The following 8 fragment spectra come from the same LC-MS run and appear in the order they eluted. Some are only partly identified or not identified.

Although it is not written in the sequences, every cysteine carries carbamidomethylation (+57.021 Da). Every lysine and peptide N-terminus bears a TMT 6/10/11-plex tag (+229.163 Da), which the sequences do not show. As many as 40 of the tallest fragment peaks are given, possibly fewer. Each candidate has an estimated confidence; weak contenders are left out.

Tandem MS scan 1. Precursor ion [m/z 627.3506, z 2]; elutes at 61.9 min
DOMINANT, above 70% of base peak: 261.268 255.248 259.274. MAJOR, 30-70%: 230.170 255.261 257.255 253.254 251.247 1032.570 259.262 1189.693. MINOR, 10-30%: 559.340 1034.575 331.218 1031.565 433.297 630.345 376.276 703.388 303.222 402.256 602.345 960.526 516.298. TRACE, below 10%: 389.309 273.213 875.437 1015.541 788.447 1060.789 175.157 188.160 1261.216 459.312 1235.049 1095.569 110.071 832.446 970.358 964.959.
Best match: TAGGNTM[Oxidation]K
Confidence in the match: 90%
Precursor error: +1.2 ppm | Bonds covered: 5 of 7 | Residues the ladder does not order: T6-M7
Marked peaks: 230.17 tag ion; 303.22 a_1; 331.22 b_1; 376.28 y_1; 402.26 b_2; 459.31 y_2-CH4SO; 516.30 b_4; 602.35 a_5; 630.35 b_5; 788.45 y_6-CH4SO

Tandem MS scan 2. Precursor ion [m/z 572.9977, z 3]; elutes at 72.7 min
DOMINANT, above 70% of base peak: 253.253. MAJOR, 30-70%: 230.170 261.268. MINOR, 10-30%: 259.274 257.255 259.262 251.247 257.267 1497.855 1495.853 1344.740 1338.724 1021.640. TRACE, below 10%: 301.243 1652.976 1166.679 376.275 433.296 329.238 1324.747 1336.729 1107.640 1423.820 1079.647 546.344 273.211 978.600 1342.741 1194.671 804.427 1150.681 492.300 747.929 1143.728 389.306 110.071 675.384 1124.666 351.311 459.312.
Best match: VYKEESM[Oxidation]K
Confidence in the match: 90%
Precursor error: -1.4 ppm | Bonds covered: 6 of 7 | Residues the ladder does not order: K3-E4
Marked peaks: 230.17 tag ion; 301.24 a_1; 329.24 b_1; 376.28 y_1; 459.31 y_2-CH4SO; 492.30 b_2; 546.34 y_3-CH4SO; 675.38 y_4-CH4SO; 804.43 y_5-CH4SO; 978.60 b_4; 1079.65 a_5; 1107.64 b_5; 1166.68 a_6; 1194.67 b_6; 1324.75 y_7-CH4SO

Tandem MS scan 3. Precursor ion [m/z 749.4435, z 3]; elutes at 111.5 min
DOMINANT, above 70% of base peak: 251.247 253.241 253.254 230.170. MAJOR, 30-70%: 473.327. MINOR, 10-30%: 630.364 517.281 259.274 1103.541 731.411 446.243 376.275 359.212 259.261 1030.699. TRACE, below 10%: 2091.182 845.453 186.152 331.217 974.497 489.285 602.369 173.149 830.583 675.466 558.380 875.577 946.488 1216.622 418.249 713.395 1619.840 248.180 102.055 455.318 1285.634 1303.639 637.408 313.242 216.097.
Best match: ESALTNEEISLKPK
Confidence in the match: 99%
Precursor error: -2.3 ppm | Bonds covered: 12 of 13 | Residues the ladder does not order: S10-L11
Marked peaks: 102.06 immonium E; 230.17 tag ion; 331.22 a_1; 359.21 b_1; 376.28 y_1; 418.25 a_2; 446.24 b_2; 455.32 y_2-H2O; 473.33 y_2; 489.29 a_3; 517.28 b_3; 558.38 int(SLK); 602.37 a_4; 630.36 b_4; 713.40 b_5-H2O; 731.41 b_5; 830.58 y_3; 845.45 b_6; 974.50 b_7; 1030.70 y_5; 1103.54 b_8; 1216.62 b_9; 1285.63 b_10-H2O

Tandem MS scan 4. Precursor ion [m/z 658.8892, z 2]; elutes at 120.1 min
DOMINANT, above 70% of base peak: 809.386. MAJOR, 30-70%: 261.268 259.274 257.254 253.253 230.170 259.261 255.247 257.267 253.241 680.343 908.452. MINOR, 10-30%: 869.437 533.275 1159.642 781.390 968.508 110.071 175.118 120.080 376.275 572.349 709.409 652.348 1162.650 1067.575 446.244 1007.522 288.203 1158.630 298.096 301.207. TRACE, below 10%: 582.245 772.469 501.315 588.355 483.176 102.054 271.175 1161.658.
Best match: AISSALQELR
Confidence in the match: 90%
Precursor error: -1.8 ppm | Bonds covered: 6 of 9 | Residues the ladder does not order: I2-S3, A5-L6, Q7-E8
Marked peaks: 102.05 immonium E; 175.12 y_1; 230.17 tag ion; 271.18 y_2-NH3; 288.20 y_2; 301.21 b_1; 501.32 b_3; 588.36 b_4; 772.47 b_6

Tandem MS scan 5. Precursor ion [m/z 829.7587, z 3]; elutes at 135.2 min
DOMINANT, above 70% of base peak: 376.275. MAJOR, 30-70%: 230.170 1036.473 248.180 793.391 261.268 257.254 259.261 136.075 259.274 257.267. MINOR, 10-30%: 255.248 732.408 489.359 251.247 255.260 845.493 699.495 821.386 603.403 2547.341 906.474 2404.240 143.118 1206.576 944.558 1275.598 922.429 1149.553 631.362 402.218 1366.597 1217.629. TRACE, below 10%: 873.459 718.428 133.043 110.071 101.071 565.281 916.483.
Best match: EFEADTNIGCIVLTGM[Oxidation]DK
Confidence in the match: 90%
Precursor error: +4.2 ppm | Bonds covered: 7 of 17 | Residues the ladder does not order: E1-D5, I11-D17
Marked peaks: 133.04 immonium C(cam); 230.17 tag ion; 376.28 y_1; 631.36 y_4-CH4SO; 732.41 y_5-CH4SO; 793.39 a_5; 821.39 b_5; 845.49 y_6-CH4SO; 922.43 b_6; 944.56 y_7-CH4SO; 1036.47 b_7; 1149.55 b_8; 1206.58 b_9; 1366.60 b_10

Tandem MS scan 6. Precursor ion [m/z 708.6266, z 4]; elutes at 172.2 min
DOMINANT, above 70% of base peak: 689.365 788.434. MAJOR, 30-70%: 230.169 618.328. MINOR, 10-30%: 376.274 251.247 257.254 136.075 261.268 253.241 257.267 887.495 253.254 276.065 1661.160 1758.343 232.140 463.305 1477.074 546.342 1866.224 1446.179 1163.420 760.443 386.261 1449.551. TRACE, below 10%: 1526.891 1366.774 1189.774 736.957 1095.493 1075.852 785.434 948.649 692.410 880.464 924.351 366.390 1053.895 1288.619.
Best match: DSSVAVVVYDITNANSFQQTSK
Confidence in the match: 90%
Precursor error: +0.7 ppm | Bonds covered: 7 of 21 | Residues the ladder does not order: D1-V4, V8-Q18, Q19-T20
Marked peaks: 136.08 immonium Y; 230.17 tag ion; 376.27 y_1; 463.31 y_2; 546.34 y_3-H2O; 618.33 b_4; 689.37 b_5; 692.41 y_4; 760.44 a_6; 788.43 b_6; 887.50 b_7

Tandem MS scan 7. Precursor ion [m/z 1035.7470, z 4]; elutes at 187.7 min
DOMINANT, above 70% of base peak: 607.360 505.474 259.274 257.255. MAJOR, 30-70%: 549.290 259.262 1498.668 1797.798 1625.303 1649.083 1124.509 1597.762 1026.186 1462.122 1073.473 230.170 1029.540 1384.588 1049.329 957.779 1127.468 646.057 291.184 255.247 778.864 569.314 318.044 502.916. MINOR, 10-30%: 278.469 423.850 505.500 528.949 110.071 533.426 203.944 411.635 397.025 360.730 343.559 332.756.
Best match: MSTPFTDDMEIFLDHQGTSSELISQASATYSGSK
Confidence in the match: 60%
Marked peaks: 110.07 immonium H; 230.17 tag ion; 549.29 b_3; 607.36 y_4; 1029.54 y_8; 1124.51 b_8; 1384.59 b_10

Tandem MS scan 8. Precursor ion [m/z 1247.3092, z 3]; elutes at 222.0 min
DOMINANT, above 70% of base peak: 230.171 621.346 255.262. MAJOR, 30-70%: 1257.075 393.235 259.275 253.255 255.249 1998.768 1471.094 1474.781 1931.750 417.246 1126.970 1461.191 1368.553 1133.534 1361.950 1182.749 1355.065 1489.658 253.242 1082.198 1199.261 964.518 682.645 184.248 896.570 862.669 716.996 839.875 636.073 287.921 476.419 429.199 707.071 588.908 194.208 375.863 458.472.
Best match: YLDM[Oxidation]IVGYSKDEVEAEATSVTFTLADEIR
Confidence in the match: 60%
Marked peaks: 230.17 tag ion; 393.24 b_1; 417.25 y_3; 621.35 b_3; 964.52 y_8

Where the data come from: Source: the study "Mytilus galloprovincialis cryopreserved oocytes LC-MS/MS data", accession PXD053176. Sample: Mytilus galloprovincialis. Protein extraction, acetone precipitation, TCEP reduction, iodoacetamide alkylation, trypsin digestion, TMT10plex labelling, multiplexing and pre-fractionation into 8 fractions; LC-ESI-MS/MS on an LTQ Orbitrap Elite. Conditions of this sample: material: oocytes; multiplexed conditions: seawater control, DMSO 1.5 M, ethylene glycol 1.5 M, each cryoprotectant with flash freezing or monitored slow freezing; fraction: 5. Protein cleavage by trypsin. The spectra were recorded on LTQ Orbitrap Elite.